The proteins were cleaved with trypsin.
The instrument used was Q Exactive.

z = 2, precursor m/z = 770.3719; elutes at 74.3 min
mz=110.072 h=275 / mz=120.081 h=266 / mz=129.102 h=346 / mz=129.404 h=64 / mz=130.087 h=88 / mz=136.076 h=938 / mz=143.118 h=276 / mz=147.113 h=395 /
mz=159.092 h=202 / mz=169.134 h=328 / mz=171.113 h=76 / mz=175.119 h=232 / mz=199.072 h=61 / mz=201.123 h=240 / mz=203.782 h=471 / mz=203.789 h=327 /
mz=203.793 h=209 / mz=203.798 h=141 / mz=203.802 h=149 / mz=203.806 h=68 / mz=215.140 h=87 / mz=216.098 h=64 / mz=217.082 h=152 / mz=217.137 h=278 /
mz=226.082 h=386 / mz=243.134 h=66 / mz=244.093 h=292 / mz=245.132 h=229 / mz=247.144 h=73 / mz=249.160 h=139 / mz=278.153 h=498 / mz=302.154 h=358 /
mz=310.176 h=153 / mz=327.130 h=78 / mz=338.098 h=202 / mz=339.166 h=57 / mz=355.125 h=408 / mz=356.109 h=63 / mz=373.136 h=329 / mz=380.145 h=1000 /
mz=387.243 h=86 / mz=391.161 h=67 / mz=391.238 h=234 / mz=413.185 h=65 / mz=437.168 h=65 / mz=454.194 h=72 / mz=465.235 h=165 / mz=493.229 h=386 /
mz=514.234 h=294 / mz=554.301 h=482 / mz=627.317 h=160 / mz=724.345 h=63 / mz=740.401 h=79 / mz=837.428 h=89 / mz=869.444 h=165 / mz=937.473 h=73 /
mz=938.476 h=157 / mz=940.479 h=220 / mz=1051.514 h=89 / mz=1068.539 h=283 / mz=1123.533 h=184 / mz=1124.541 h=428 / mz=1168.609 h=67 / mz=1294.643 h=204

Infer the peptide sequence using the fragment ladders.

The precursor is at m/z 770.3719, its charge is 2+, and its neutral mass is 1538.729 Da.

For the y series, read from the C-terminus and start from water plus a proton (19.018):
y1 147.113: +128.095 = K
y2 310.176: +163.063 = Y
y3 413.185: +103.009 = C
y4 514.234: +101.049 = T
y5 627.317: +113.083 = L/I
y6 740.401: +113.084 = L/I
y7 869.444: +129.043 = E
y8 940.479: +71.035 = A
y9 1068.539: +128.060 = Q
Delta mass, final y ion to intact peptide (MH+): 471.20 = an unresolved gap

The b series is read from the N-terminus and starts from a proton (1.007):
b2 244.093: +243.086 = a gap that could be D + Q, or E + N, or G + W
b3 373.136: +129.043 = E

Joining the ladders at b 373.136 and y 1068.539: 99.07 = V

Together the steps give <243.086>EVQAELLTCYK, with each open stretch written as its mass. Each L may be isoleucine.

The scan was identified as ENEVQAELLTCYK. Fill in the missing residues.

243.086 = EN (calculated 243.086)
The whole peptide comes to 1538.729 Da, against 1538.729 measured.

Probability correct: 99%
Ions assigned:
m/z 147.113: y1
m/z 310.176: y2
m/z 413.185: y3
m/z 514.234: y4
m/z 627.317: y5
m/z 740.401: y6
m/z 869.444: y7
m/z 940.479: y8
m/z 1068.539: y9
m/z 244.093: b2
m/z 373.136: b3
m/z 129.102: y1-H2O
m/z 130.087: y1-NH3
m/z 1051.514: y9-NH3
m/z 226.082: b2-H2O
m/z 355.125: b3-H2O
m/z 356.109: b3-NH3
m/z 454.194: b4-H2O
m/z 216.098: a2
m/z 136.076: imm Y